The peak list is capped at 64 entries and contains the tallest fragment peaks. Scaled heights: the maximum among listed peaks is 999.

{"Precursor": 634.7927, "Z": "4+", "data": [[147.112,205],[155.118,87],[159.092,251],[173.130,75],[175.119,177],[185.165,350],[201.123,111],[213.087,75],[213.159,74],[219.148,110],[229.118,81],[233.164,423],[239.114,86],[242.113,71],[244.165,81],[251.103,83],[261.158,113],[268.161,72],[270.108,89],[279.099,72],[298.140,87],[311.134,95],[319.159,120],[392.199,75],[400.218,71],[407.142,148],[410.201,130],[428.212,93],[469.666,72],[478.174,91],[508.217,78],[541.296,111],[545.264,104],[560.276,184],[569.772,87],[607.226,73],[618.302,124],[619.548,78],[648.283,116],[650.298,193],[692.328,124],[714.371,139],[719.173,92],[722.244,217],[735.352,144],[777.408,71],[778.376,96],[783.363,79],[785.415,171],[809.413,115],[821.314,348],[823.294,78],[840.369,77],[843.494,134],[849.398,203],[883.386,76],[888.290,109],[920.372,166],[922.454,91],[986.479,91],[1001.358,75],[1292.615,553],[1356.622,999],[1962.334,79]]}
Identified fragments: 147.112 = y1, 270.108 = int GPD, 319.159 = y3, 407.142 = b3, 478.174 = b4, 607.226 = b5, 618.302 = y12-CH4SO^2, 650.298 = y12^2, 714.371 = y7-CH4SO, 722.244 = b6, 735.352 = y14^2, 778.376 = y7, 785.415 = y8-CH4SO, 821.314 = b7, 849.398 = y8, 920.372 = b8, 986.479 = y9, 1292.615 = y13-CH4SO, 1356.622 = y13
Sequence: C[Cysteinyl]LAAEDVVFIGPDTHAIQAM[Oxidation]GDK
Conf.: 85%
Runners-up: none
Explained intensity: 46% | Bond coverage: 14 of 22 | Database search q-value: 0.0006 | Organism: Homo sapiens | Residues whose order the peaks leave open: C1-A3, P12-T14, I17-M20, G21-D22

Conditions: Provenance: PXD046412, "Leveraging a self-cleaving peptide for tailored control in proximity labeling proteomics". The sample derives from Homo sapiens. Sample conditions: material: cells; extract: streptavidin pull-down of biotinylated proteins. The proteins underwent trypsin digestion. Source instrument: Q Exactive HF. These are deconvoluted peaks, so an ion of higher charge, the precursor included, can appear at its 1+ m/z.